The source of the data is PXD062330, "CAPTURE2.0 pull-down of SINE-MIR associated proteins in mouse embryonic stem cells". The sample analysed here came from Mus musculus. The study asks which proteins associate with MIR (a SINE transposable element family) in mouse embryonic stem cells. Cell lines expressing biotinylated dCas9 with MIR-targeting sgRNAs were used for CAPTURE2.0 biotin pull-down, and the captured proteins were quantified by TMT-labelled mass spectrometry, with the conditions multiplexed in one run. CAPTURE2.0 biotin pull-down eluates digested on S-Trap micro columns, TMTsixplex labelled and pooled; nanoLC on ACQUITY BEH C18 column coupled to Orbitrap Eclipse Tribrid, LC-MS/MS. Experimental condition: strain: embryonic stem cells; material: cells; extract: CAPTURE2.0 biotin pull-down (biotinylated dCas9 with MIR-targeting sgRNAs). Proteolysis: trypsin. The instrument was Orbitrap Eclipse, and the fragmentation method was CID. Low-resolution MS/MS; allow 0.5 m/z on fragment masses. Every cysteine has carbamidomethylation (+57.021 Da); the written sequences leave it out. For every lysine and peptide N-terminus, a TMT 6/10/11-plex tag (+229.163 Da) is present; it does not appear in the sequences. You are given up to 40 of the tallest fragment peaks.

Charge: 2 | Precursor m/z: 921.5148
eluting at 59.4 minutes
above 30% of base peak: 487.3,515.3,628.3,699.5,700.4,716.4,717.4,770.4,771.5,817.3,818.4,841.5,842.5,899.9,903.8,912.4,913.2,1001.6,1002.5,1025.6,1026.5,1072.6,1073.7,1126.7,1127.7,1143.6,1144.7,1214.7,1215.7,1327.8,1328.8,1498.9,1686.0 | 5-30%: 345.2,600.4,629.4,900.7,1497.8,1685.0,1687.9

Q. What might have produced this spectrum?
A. DGLLAAAALTPSAQGTR
Certainty: near certain

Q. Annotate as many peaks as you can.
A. 716.4 y7 | 841.5 b7 | 699.5 b5 | 770.4 b6 | 1072.6 y11 | 1143.6 y12 | 628.3 b4 | 1214.7 y13 | 817.3 y8 | 1327.8 y14 | 1001.6 y10 | 515.3 b3 | 1328.8 y14 isotope | 1126.7 b10 | 842.5 b7 isotope | 1025.6 b9 | 1144.7 y12 isotope | 1002.5 y10 isotope | 771.5 b6 isotope | 818.4 y8 isotope | 700.4 b5 isotope | 487.3 a3 | 717.4 y7 isotope | 1026.5 b9 isotope | 1497.8 y16 | 345.2 b1 | 629.4 b4 isotope | 600.4 a4

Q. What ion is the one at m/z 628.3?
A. The signal at m/z 628.3 corresponds to b4, namely the first 4 residues (DGLL), charge 1+.

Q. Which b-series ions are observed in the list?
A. b1, b3, b4, b5, b6, b7, b9 and b10.

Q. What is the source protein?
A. Protein ELYS (Ahctf1, Q8CJF7), residues 2058 to 2074.